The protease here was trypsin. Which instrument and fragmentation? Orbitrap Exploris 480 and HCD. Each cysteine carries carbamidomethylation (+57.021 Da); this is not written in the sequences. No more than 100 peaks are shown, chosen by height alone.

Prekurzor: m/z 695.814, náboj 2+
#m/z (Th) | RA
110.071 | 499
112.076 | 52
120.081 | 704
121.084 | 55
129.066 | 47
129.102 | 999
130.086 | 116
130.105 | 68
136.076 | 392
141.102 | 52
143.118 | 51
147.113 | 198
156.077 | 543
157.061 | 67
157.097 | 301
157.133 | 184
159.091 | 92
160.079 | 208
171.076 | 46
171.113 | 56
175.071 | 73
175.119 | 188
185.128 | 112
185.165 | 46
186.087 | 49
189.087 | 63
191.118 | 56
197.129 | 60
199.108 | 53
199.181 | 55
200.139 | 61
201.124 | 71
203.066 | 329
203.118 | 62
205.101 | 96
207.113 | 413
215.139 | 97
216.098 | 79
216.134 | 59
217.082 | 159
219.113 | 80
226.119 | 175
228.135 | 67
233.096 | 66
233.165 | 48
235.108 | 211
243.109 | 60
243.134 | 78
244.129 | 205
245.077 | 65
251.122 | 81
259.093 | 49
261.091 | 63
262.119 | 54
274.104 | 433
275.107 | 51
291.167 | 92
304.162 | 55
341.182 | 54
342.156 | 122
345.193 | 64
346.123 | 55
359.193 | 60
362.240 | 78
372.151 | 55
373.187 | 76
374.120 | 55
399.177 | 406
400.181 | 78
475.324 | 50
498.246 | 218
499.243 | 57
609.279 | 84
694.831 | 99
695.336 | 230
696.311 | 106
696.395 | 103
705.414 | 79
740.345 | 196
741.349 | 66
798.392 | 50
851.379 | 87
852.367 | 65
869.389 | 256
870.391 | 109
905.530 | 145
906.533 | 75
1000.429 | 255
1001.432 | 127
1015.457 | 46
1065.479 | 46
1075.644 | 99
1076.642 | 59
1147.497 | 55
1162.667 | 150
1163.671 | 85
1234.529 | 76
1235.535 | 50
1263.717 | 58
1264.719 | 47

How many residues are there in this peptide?
Its length is 12 residues.

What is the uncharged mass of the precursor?
The m/z less the proton mass (1.00728), all multiplied by 2, is 1389.613 Da.

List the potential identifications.
GVSFMENQVGWH
How sure: confident
Alternatives: none found

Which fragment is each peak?
156.077 = y(1), 342.156 = y(2), 399.177 = y(3), 498.246 = y(4), 740.345 = y(6), 869.389 = y(7), 1000.429 = y(8), 1147.497 = y(9), 1234.529 = y(10), 157.097 = b(2), 244.129 = b(3), 609.279 = y(5)-NH3, 851.379 = y(7)-H2O, 852.367 = y(7)-NH3, 226.119 = b(3)-H2O, 373.187 = b(4)-H2O, 129.102 = a(2), 216.134 = a(3), 200.139 = internal QV-CO, 207.113 = internal SF-CO, 228.135 = internal QV, 233.096 = internal ME-CO, 235.108 = internal SF, 243.109 = internal NQ, 261.091 = internal ME, 372.151 = internal ENQ, 110.071 = imm(H), 120.081 = imm(F), 159.091 = imm(W), 121.084 = imm(F) 13C, 130.105 = a(2) 13C, 400.181 = y(3) 13C, 741.349 = y(6) 13C, 870.391 = y(7) 13C, 1001.432 = y(8) 13C, 1235.535 = y(10) 13C

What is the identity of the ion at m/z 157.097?
m/z 157.097 is labelled b(2), which refers to the first 2 residues (GV), charge 1+.